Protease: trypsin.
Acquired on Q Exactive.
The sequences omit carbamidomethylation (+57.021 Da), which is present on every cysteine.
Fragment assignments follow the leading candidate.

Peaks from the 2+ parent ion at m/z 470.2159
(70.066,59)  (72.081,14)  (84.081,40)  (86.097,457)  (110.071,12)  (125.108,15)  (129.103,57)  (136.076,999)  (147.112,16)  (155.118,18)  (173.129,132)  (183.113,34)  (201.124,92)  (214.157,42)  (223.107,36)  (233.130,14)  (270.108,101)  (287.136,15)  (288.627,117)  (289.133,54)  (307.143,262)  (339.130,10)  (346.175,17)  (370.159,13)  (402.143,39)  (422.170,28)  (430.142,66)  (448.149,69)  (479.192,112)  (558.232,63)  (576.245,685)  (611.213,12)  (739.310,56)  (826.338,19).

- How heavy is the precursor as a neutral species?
  Subtract 1.00728 from the m/z and multiply the result by 2: 938.417 Da.

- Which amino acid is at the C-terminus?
  The residue is lysine (K).

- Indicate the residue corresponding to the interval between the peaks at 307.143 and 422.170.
  The match is aspartate (D): gap 115.027, residue mass 115.027.

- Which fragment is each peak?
  - 147.11: y1
- 307.14: y2
- 422.17: y3
- 479.19: y4
- 576.25: y5
- 288.63: y5^2
- 739.31: y6
- 370.16: y6^2
- 826.34: y7
- 201.12: b2
- 129.10: y1-18
- 289.13: y2-18
- 558.23: y5-18
- 183.11: b2-18
- 346.18: b3-18
- 173.13: a2
- 270.11: PGD internal
- 430.14: PGDC internal
- 70.07: imm(P)
- 84.08: imm(K-17)
- 86.10: imm(L/I)
- 136.08: imm(Y)

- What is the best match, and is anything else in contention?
  1. LSYPGDCK, firm

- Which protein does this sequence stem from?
  Uncharacterized protein (DPMN_037776, A0A9D4RML7), residues 50 to 57; it is shared, with other genes numbering 2.

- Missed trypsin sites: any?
  It has none.